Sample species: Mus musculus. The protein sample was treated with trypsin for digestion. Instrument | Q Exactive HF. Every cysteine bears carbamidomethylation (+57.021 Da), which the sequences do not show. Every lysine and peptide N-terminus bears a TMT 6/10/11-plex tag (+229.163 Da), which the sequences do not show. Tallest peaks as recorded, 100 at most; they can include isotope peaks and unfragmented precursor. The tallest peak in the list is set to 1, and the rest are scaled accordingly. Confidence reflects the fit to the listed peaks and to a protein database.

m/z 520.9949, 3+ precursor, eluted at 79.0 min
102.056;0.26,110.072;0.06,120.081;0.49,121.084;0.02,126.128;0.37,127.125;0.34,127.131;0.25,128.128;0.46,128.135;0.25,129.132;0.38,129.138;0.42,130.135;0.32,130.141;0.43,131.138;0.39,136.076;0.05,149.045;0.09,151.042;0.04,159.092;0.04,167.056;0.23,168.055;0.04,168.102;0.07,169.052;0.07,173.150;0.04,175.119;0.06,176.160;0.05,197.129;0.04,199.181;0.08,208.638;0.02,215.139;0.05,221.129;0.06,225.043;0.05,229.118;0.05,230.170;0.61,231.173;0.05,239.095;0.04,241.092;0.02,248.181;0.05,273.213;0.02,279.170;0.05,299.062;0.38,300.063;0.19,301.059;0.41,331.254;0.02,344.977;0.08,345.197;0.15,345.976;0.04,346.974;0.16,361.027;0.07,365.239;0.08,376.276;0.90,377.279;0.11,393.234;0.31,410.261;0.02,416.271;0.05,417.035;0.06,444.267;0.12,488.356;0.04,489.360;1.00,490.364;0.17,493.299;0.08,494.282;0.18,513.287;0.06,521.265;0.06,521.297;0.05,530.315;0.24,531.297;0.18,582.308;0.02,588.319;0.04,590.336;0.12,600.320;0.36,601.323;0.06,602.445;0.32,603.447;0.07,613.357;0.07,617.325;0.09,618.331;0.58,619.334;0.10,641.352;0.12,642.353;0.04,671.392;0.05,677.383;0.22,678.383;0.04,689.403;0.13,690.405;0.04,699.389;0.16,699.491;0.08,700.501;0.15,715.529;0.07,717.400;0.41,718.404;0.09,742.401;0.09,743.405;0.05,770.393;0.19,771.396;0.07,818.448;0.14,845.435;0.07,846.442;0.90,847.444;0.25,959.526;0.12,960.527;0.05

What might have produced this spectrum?
DVSSVELLLK
Est. probability: 0.99

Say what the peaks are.
mz,ion
102.056,imm E
126.128,reporter ion
127.125,reporter ion
127.131,reporter ion
128.128,reporter ion
128.135,reporter ion
129.132,reporter ion
129.138,reporter ion
130.135,reporter ion
130.141,reporter ion
131.138,reporter ion
229.118,internal-VE
230.170,intact tag
231.173,intact tag iso1
345.197,b1
376.276,y1
377.279,y1 iso1
416.271,a2
444.267,b2
489.360,y2
490.364,y2 iso1
513.287,b3-H2O
531.297,b3
590.336,a4
600.320,b4-H2O
601.323,b4-H2O iso1
602.445,y3
603.447,y3 iso1
618.331,b4
619.334,b4 iso1
689.403,a5
690.405,a5 iso1
699.389,b5-H2O
715.529,y4
717.400,b5
718.404,b5 iso1
818.448,a6
846.442,b6
847.444,b6 iso1
959.526,b7
960.527,b7 iso1

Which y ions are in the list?
y1, y2, y3 and y4.